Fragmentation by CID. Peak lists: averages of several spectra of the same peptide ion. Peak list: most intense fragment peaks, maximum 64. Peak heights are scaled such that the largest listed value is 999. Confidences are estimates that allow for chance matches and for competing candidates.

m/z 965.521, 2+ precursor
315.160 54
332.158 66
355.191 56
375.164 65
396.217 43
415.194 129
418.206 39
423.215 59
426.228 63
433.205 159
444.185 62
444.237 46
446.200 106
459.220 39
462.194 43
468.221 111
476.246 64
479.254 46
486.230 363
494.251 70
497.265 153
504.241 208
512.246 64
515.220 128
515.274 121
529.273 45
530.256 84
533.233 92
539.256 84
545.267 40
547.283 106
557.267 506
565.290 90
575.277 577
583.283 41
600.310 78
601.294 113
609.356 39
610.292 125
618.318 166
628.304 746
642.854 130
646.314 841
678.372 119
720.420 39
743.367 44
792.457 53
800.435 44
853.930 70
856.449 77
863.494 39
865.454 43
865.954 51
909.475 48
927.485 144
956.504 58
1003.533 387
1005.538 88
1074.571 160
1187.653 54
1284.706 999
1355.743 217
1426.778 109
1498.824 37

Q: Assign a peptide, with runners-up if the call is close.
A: SIMTAAAPLAPDLLAAFEK, probability 0.99

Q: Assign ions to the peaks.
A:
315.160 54 internal TAAA
332.158 66 b3
355.191 56 unassigned
375.164 65 internal MTAA
396.217 43 unassigned
415.194 129 b4-H2O
418.206 39 unassigned
423.215 59 y3
426.228 63 unassigned
433.205 159 b4
444.185 62 unassigned
444.237 46 unassigned
446.200 106 unassigned
459.220 39 unassigned
462.194 43 unassigned
468.221 111 unassigned
476.246 64 y4-H2O
479.254 46 unassigned
486.230 363 b5-H2O
494.251 70 y4
497.265 153 unassigned
504.241 208 b5
512.246 64 unassigned
515.220 128 unassigned
515.274 121 unassigned
529.273 45 y10-NH3^2
530.256 84 unassigned
533.233 92 unassigned
539.256 84 unassigned
545.267 40 unassigned
547.283 106 y5-H2O
557.267 506 b6-H2O
565.290 90 y5
575.277 577 b6
583.283 41 unassigned
600.310 78 unassigned
601.294 113 unassigned
609.356 39 unassigned
610.292 125 unassigned
618.318 166 a7
628.304 746 b7-H2O
642.854 130 y12^2
646.314 841 b7
678.372 119 y6
720.420 39 unassigned
743.367 44 b8
792.457 53 unassigned
800.435 44 unassigned
853.930 70 unassigned
856.449 77 b9
863.494 39 unassigned
865.454 43 y17^2
865.954 51 y17^2 iso1
909.475 48 b10-H2O
927.485 144 b10
956.504 58 prec-H2O^2
1003.533 387 y9
1005.538 88 unassigned
1074.571 160 y10
1187.653 54 y11
1284.706 999 y12
1355.743 217 y13
1426.778 109 y14
1498.824 37 unassigned

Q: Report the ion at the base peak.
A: m/z 1284.706: y12, the last 12 residues (PLAPDLLAAFEK), charge 1+.